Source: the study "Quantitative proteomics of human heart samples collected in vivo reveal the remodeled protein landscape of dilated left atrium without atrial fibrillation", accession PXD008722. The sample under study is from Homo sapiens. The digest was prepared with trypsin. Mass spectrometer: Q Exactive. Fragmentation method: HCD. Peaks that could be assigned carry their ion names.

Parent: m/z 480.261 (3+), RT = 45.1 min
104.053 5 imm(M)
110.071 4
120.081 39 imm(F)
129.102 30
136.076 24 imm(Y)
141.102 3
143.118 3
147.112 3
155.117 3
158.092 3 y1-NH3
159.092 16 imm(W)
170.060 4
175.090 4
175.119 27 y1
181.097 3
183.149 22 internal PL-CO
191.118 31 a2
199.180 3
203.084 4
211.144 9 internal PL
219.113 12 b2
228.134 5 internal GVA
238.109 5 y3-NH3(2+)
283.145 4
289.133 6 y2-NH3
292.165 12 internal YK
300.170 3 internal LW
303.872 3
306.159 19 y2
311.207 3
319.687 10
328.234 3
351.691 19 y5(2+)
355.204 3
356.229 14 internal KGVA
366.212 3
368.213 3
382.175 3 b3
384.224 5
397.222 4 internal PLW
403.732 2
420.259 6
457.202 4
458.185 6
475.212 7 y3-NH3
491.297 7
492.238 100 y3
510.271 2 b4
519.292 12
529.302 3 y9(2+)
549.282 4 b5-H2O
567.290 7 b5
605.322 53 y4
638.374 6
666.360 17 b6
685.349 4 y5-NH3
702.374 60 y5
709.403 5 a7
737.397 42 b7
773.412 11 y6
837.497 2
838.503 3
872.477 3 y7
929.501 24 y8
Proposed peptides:
#1 AFYKGVAPLWMR (confidence 99%)
Chemical formula: C70H103N17O14S; Matched intensity: 81%; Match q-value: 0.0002; Precursor neutral mass: 1437.761 Da